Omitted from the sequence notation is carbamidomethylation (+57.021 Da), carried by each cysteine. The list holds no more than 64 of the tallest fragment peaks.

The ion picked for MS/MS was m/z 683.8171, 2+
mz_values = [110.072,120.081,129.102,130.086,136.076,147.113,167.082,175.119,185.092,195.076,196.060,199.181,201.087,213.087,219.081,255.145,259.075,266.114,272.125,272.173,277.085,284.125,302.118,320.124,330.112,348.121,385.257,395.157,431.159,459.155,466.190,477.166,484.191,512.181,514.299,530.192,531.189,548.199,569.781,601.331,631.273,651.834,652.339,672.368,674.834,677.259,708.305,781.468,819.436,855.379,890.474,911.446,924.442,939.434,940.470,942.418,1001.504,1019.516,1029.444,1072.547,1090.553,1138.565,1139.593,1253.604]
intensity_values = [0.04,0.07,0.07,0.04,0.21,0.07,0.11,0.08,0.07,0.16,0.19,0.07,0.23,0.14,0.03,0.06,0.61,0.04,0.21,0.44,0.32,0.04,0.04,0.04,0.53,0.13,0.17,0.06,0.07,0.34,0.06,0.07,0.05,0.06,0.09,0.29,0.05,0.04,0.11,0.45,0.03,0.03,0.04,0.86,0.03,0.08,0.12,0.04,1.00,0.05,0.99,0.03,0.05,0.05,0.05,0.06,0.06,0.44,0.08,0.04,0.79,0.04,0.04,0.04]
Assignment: EM[+15.9949]AEAFASEIPR (prob. 99%)
Precursor error: -2.8 ppm; Intensity explained: 79%; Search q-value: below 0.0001; Neutral mass: 1365.620 Da; Order not shown by the fragments: E1-M2
Explained peaks:
immonium F: 120.081
y1: 175.119
internal AE: 201.087
b2-CH4SO: 213.087
internal M[+15.9949]A: 219.081
y2-NH3: 255.145
b2-H2O: 259.075
internal AEA: 272.125
y2: 272.173
b2: 277.085
b3-CH4SO: 284.125
a3: 320.124
b3-H2O: 330.112
b3: 348.121
y3: 385.257
b4-H2O: 459.155
b4: 477.166
y4: 514.299
b5-H2O: 530.192
b5: 548.199
y5: 601.331
b6-CH4SO: 631.273
y6: 672.368
b6-H2O: 677.259
y7: 819.436
y8: 890.474
y9-H2O: 1001.504
y9: 1019.516
y10-H2O: 1072.547
y10: 1090.553

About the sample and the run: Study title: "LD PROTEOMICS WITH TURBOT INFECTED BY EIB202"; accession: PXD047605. Species of origin: Scophthalmus maximus. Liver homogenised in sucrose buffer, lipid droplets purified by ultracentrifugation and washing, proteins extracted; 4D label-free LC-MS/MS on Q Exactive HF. Recorded for this sample: material: liver lipid droplets; time: 48 hours post-injection; treatment: PBS injection (control). The protease used was trypsin. Peptides were fragmented with HCD and the spectra were recorded on Q Exactive HF.